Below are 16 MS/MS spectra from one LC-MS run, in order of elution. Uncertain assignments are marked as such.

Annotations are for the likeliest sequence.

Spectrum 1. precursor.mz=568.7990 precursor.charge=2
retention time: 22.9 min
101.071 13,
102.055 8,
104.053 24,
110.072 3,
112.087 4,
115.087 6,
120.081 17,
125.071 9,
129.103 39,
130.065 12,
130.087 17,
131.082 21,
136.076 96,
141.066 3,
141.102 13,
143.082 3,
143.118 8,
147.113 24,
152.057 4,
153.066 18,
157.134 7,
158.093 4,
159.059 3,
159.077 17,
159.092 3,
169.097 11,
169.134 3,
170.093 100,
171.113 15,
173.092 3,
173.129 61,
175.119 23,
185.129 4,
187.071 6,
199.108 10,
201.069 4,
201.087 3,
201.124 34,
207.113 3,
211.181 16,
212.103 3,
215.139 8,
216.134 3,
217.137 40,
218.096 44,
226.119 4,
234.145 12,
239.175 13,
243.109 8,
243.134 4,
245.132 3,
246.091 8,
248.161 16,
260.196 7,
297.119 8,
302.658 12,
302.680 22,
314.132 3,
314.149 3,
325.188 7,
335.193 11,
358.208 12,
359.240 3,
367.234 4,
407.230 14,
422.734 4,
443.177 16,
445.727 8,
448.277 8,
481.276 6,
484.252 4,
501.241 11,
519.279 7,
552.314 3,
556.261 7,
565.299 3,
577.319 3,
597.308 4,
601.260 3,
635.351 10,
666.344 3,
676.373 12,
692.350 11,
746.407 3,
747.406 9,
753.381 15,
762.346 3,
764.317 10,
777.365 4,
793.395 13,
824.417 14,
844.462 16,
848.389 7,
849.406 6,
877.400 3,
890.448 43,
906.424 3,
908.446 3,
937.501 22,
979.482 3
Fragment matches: 102.055 imm. E, 112.087 imm. R-NH3, 120.081 imm. F, 158.093 y1-NH3+, 175.119 y1+, 359.240 y3+, 501.241 b5+, 635.351 y5+, 848.389 b8+, 908.446 y8+, 979.482 y9+
Best candidate: RAASDFEALR as its M+1 isotope
Certainty: more likely than not, 65%

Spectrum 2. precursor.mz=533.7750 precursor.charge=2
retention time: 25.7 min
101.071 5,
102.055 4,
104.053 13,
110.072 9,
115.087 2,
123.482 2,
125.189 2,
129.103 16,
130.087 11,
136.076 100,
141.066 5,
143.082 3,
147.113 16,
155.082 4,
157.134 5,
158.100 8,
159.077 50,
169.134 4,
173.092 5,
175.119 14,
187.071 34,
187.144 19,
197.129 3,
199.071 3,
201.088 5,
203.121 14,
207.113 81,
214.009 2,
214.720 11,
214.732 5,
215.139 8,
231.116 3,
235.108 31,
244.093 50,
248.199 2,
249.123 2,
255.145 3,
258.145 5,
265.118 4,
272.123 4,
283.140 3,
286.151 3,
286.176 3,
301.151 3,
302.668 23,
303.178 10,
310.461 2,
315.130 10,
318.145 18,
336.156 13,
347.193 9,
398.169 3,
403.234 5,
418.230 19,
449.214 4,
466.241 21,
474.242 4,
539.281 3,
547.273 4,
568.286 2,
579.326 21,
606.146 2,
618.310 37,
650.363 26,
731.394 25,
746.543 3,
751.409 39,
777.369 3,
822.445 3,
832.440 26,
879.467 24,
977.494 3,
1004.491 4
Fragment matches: 136.076 imm. Y, 155.082 int AT-H2O, 159.077 a2+, 173.092 int AT, 175.119 y1+, 187.071 b2+, 244.093 b3+, 286.151 y3-NH3+, 286.176 int TAI, 301.151 int AGAT, 303.178 y3+, 315.130 b4+, 398.169 b5-H2O+, 449.214 y4-NH3+, 466.241 y4+, 579.326 y5+, 650.363 y6+, 751.409 y7+, 822.445 y8+, 879.467 y9+
Best candidate: DAGATAIYGAR as its M+1 isotope
Certainty: almost certain, 99%

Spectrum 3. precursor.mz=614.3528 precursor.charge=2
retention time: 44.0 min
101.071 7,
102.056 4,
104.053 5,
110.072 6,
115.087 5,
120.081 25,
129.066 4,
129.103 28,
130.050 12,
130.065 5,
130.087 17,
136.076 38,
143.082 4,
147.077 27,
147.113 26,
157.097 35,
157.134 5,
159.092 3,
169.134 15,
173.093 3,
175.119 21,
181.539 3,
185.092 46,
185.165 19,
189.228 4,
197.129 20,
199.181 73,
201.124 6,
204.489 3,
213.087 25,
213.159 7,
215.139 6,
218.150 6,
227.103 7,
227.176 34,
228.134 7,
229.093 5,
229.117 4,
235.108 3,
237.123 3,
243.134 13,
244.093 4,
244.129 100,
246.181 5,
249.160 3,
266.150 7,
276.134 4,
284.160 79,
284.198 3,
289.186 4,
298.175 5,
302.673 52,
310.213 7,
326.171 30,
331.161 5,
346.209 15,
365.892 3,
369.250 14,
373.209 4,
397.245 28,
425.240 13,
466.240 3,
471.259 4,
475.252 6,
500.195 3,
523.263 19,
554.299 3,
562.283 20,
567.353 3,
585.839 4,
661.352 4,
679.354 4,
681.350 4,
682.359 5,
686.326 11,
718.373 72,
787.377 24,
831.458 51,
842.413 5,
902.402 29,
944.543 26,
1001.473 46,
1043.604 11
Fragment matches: none
Best candidate: no confident match

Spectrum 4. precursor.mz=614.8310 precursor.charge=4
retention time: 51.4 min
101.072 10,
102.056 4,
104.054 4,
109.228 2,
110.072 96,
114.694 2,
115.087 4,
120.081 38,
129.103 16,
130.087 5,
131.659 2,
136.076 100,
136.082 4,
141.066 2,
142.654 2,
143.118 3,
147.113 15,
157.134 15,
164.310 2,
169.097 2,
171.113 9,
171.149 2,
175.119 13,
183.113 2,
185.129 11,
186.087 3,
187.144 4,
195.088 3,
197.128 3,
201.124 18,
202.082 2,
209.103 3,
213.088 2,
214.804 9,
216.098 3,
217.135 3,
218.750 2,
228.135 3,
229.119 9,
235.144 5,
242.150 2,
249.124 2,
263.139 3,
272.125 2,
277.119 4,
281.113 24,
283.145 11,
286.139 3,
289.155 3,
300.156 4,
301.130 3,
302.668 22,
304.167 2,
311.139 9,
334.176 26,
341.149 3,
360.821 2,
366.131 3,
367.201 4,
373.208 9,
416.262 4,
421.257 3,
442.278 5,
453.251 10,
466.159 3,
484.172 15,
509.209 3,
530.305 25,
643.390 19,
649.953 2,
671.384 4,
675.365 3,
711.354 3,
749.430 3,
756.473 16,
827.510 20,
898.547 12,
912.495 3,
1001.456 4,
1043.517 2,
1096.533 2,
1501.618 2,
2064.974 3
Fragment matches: 101.072 imm. Q, 102.056 imm. E, 110.072 imm. H, 136.076 imm. Y, 143.118 a2+, 157.134 int AL-CO, 171.113 b2+, 175.119 y1+, 185.129 int AL, 186.087 int AN, 195.088 int GH, 209.103 int HA, 216.098 int NT, 228.135 int LN, 242.150 int LQ, 301.130 int YH, 416.262 y3+, 421.257 b4+, 530.305 y4+, 643.390 y5+, 749.430 b7+, 756.473 y6+, 827.510 y7+, 898.547 y8+, 912.495 b8+
Best candidate: LGIHNTIYHANEGHAALLNLQR as its M+1 isotope
Certainty: highly likely, 90%
Other possibilities: LGIHNTIYHAN(+0.98)EGHAALLNLQR - less likely, 10%
The 1 Da shift has two readings: isotope or deamidation.

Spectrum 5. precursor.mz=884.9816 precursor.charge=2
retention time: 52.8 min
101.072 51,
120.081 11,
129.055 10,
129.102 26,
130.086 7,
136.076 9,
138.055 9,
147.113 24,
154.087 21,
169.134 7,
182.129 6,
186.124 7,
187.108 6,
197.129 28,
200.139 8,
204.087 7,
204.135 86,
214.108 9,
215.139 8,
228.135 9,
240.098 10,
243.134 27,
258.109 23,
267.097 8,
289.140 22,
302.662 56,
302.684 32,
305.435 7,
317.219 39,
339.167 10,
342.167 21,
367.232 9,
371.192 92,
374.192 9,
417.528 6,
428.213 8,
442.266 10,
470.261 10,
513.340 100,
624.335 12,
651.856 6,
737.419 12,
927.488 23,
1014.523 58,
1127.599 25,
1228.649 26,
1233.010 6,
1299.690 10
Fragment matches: none
Best candidate: no peptide assigned

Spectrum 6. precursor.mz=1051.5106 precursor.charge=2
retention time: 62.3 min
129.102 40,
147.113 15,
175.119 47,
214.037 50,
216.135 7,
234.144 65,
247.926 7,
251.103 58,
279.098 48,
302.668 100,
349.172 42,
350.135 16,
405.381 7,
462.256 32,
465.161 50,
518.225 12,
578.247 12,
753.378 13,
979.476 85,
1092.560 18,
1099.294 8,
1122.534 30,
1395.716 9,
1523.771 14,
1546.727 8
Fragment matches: 129.102 y1-H2O+, 147.113 y1+, 216.135 y2-H2O+, 234.144 y2+, 251.103 a2+, 279.098 b2+, 349.172 y3+, 350.135 b3+, 462.256 y4+, 465.161 b4+, 518.225 int PEYQ, 578.247 b5+, 753.378 y6+, 979.476 y8+, 1092.560 y9+, 1122.534 b10+, 1523.771 y13+
Best candidate: DYADIESSKLPEYQIDSK as its M+1 isotope
Certainty: almost certain, 99%

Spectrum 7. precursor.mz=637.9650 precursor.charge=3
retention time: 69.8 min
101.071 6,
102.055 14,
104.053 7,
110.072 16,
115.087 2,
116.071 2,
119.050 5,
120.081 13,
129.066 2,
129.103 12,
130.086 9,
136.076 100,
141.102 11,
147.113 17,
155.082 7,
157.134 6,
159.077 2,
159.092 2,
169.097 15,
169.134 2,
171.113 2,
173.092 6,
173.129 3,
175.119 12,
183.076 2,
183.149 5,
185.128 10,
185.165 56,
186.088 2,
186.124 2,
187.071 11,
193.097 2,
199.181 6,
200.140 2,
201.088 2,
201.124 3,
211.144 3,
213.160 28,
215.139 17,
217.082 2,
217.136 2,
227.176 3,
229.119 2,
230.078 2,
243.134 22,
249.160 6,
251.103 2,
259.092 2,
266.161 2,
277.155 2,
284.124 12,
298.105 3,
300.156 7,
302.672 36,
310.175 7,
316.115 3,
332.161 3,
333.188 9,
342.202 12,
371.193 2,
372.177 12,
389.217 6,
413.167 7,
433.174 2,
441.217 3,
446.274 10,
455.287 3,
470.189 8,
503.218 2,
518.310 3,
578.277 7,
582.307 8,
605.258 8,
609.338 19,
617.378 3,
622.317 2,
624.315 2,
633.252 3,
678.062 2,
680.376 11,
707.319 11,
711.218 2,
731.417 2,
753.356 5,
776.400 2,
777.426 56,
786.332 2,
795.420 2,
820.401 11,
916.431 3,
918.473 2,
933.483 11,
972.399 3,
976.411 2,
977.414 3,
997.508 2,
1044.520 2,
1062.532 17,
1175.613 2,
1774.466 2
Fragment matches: 102.055 imm. E, 104.053 imm. M, 136.076 imm. Y, 215.139 a2+, 243.134 b2+, 284.124 int PGE, 298.105 int GEE-H2O, 316.115 int GEE, 332.161 int YPA, 333.188 y3+, 372.177 b3+, 389.217 y7++, 413.167 int PGEE, 446.274 y4+, 470.189 int PGEEG, 503.218 b4+, 609.338 y5+, 633.252 int PGEEGY, 680.376 y6+, 777.426 y7+, 786.332 b7+, 972.399 b9+, 997.508 y9+
Best candidate: LEEMPGEEGYPAYLGSR(+14.02)
Certainty: about even, 40%

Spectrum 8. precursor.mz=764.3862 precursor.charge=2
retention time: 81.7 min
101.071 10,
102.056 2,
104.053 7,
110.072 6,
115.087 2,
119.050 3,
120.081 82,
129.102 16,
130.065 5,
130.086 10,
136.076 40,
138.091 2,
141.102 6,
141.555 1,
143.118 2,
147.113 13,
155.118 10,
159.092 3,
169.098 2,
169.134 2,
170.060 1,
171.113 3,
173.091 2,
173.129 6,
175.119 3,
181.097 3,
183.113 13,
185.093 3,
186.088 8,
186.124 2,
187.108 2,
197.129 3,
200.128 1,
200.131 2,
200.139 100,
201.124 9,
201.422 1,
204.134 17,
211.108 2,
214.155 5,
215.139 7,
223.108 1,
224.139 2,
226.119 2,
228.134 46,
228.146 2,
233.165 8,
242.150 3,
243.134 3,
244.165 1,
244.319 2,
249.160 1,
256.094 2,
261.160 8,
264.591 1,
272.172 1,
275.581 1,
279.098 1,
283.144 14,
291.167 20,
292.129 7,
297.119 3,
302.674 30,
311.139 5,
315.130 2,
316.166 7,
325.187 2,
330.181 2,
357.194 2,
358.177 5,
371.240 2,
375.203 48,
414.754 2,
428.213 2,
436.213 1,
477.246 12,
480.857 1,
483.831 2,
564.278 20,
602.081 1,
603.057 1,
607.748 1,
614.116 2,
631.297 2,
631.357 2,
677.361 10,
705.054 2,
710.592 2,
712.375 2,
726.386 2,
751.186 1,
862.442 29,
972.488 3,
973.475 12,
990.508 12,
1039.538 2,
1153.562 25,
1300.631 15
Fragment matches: 101.071 imm. Q, 120.081 imm. F, 129.102 y1-H2O+, 130.086 y1-NH3+, 136.076 imm. Y, 147.113 y1+, 159.092 imm. W, 173.129 int LS-CO, 183.113 int LS-H2O, 186.088 int QG, 186.124 y2-H2O+, 187.108 y2-NH3+, 200.139 a2+, 201.124 int LS, 204.134 y2+, 211.108 b2-NH3+, 214.155 int QL-CO, 228.134 b2+, 233.165 int LF-CO, 242.150 int QL, 261.160 int LF, 283.144 int FY-CO, 291.167 y3+, 292.129 int YQ, 311.139 int FY, 330.181 y6-H2O++, 357.194 b3-H2O+, 358.177 b3-NH3+, 375.203 b3+, 477.246 y4+, 564.278 y5+, 677.361 y6+, 862.442 y8+, 972.488 y9-H2O+, 973.475 y9-NH3+, 990.508 y9+, 1153.562 y10+, 1300.631 y11+
Best candidate: NLFYQGQLSWSGK
Certainty: more likely than not, 75%

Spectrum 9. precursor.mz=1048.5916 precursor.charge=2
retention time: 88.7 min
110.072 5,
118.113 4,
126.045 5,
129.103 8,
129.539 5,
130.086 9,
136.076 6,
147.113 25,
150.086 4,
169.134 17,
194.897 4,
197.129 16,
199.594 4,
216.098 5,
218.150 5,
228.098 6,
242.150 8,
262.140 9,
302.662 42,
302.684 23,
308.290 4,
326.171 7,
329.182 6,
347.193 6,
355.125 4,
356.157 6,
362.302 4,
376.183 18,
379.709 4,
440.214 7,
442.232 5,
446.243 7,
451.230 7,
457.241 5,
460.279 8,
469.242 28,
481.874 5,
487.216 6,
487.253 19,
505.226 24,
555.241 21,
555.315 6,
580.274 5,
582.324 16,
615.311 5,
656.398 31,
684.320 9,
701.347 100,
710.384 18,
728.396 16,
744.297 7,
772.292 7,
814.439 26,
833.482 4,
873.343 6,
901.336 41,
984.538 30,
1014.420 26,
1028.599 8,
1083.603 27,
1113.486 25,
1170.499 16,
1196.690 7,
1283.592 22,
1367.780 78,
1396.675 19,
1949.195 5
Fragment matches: 129.103 y1-H2O+, 130.086 y1-NH3+, 147.113 y1+, 216.098 int SGA, 242.150 int GAL, 329.182 y3-H2O+, 347.193 y3+, 460.279 y4+, 469.242 b6-H2O+, 487.253 b6+, 582.324 b7-H2O+, 656.398 y6+, 710.384 b8-H2O+, 728.396 b8+, 1028.599 y10+, 1367.780 y13+
Best candidate: IGTSGALQPELTIGTPVIAEK as its M+1 isotope
Certainty: highly likely, 90%

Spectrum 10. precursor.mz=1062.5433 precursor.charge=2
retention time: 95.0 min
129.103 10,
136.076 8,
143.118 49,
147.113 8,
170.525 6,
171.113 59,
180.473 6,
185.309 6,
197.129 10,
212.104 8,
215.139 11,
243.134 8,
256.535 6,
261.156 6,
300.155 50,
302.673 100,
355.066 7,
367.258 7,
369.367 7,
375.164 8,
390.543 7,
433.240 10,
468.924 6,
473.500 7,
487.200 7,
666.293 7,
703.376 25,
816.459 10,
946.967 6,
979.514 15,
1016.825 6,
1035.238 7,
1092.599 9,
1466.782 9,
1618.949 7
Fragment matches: 129.103 y1-H2O+, 136.076 imm. Y, 143.118 a2+, 147.113 y1+, 171.113 b2+, 212.104 int PN, 215.139 int LE-CO, 243.134 int LE, 261.156 y2+, 300.155 b3+, 375.164 int PNY, 433.240 y4+, 487.200 int EIED, 703.376 y7+, 816.459 y8+, 979.514 y9+, 1092.599 y10+
Best candidate: GLEIEDPNYLYLGNVTANK as its M+1 isotope
Certainty: almost certain, 99%

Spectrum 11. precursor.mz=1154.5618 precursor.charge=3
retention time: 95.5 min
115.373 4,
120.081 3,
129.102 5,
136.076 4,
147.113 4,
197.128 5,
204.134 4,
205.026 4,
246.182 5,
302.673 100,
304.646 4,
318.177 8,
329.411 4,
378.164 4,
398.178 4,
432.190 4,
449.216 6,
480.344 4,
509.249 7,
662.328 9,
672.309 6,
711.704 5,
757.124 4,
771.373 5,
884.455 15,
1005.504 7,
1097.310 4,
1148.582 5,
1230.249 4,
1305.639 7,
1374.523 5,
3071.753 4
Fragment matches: 120.081 imm. F, 129.102 y1-H2O+, 136.076 imm. Y, 147.113 y1+, 204.134 y2+, 318.177 y3+, 432.190 y4-NH3+, 449.216 y4+, 509.249 b6+, 662.328 y6+, 672.309 b7+, 771.373 b8+, 884.455 b9+, 1005.504 y9+, 1305.639 y13+
Best candidate: GTAAAHYVLGGPQGNDNNAFSLGTAATEINVMNGK as its M+1 isotope
Certainty: more likely than not, 80%

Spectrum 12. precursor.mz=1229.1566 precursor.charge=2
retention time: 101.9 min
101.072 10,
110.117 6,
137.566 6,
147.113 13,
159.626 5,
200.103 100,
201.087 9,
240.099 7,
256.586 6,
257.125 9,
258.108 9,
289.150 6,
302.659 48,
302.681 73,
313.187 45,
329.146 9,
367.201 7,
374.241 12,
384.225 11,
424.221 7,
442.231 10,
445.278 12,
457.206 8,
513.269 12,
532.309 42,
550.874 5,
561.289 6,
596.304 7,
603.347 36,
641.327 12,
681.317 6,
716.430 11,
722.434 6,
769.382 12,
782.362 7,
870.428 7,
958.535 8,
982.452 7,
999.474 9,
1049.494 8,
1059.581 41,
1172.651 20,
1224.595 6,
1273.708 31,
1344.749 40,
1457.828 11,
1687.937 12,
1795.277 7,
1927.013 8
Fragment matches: 101.072 imm. Q, 147.113 y1+, 200.103 b2+, 201.087 int AE, 240.099 int EQ-H2O, 257.125 int QQ, 258.108 int EQ, 313.187 b3+, 329.146 int AEQ, 367.201 b4-NH3+, 374.241 y3+, 384.225 b4+, 442.231 int QIAE, 445.278 y4+, 457.206 int AEQQ, 513.269 b5+, 532.309 y5+, 603.347 y6+, 641.327 b6+, 716.430 y7+, 769.382 b7+, 870.428 b8+, 958.535 y9+, 982.452 b9-NH3+, 999.474 b9+, 1059.581 y10+, 1273.708 y12+, 1344.749 y13+, 1457.828 y14+, 1687.937 y16+, 1927.013 y18-NH3+
Best candidate: AQIAEQQTEIATLTNQLASANIK as its M+1 isotope
Certainty: almost certain, 99%

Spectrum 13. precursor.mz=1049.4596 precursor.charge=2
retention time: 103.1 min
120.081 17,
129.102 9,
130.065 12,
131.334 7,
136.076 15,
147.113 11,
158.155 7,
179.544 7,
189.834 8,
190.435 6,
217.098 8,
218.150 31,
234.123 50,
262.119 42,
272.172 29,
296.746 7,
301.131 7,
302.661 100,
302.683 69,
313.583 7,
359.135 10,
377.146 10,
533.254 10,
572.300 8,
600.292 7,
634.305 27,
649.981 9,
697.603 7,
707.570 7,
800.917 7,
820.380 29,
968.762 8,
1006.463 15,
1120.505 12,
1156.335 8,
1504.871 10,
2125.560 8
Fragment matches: 120.081 imm. F, 129.102 y1-H2O+, 147.113 y1+, 218.150 y2+, 234.123 a2+, 262.119 b2+, 301.131 int NW, 359.135 b3-H2O+, 377.146 b3+, 533.254 y5+, 600.292 int INWW, 634.305 y6+, 820.380 y7+, 1006.463 y8+, 1120.505 y9+
Best candidate: NFDAN(+0.98)GNMINWWTEADAK
Certainty: more likely than not, 65%
Other possibilities: NFDANGNMINWWTEADAK as its M+1 isotope - less likely, 10%; NFDANGN(+0.98)MINWWTEADAK - less likely, 10%
The 1 Da shift has two readings: isotope or deamidation.

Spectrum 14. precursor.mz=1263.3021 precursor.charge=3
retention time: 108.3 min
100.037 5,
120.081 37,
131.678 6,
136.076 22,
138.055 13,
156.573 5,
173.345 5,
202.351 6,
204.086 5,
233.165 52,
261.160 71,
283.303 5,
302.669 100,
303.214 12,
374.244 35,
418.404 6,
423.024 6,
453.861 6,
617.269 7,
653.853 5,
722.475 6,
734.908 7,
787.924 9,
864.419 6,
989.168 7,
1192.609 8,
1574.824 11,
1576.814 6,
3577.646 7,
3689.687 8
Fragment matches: 120.081 imm. F, 136.076 imm. Y, 233.165 a2+, 261.160 b2+, 303.214 y2+, 374.244 b3+, 617.269 int PNNYQ, 787.924 y14++, 864.419 b7-NH3+, 1192.609 y10+, 1574.824 y14+
Best candidate: FLLYTNENPNNYQIISATDPATINASNFQLDRK as its M+2 isotope
Certainty: about even, 40%
Other possibilities: FLLYTN(+0.98)ENPNNYQIISATDPATINASNFQLDRK as its M+1 isotope - less likely, 5%
The 1 Da shift has two readings: isotope or deamidation.

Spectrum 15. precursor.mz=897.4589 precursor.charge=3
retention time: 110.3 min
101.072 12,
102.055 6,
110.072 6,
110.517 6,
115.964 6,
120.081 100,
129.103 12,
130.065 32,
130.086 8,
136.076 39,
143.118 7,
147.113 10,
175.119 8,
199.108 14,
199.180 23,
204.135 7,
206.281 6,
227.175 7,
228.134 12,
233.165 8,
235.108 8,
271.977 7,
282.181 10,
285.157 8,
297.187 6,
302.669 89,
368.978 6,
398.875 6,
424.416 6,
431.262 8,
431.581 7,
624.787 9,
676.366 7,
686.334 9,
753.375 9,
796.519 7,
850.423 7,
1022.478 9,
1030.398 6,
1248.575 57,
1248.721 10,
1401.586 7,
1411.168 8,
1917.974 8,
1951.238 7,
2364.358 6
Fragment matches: 102.055 imm. E, 120.081 imm. F, 129.103 y1-H2O+, 130.086 y1-NH3+, 147.113 y1+, 199.180 a2+, 204.135 y2+, 227.175 b2+, 228.134 int IN, 235.108 int SF, 285.157 int ING, 431.262 y4+, 624.787 y13++, 676.366 y7+, 686.334 b7+, 850.423 y9+, 1022.478 y11+, 1248.575 y13+
Best candidate: LIDDGTAPVLVSFIPEDGSSSASINGK as its M+1 isotope
Certainty: highly likely, 90%

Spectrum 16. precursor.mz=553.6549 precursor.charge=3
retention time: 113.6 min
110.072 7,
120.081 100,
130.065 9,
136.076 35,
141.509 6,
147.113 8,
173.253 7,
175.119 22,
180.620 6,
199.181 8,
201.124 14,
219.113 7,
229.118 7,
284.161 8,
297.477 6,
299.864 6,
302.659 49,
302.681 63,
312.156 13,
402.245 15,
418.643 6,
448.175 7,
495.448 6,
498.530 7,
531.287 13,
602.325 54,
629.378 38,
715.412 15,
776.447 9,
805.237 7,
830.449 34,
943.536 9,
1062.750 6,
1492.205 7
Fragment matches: 120.081 imm. F, 175.119 y1+, 201.124 int DL-CO, 229.118 int DL, 402.245 y3+, 531.287 y4+, 602.325 y5+, 715.412 y6+, 830.449 b7+, 943.536 b8+
Best candidate: LRDLFGQLLAEVQR as its M+1 isotope
Certainty: highly likely, 90%

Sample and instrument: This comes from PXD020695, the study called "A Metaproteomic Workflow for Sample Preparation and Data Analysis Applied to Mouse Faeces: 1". Experimental condition: organism: mouse gut metagenome; material: faeces. The digestion used trypsin. For these measurements the instrument was Q Exactive HF and fragmentation was done by HCD.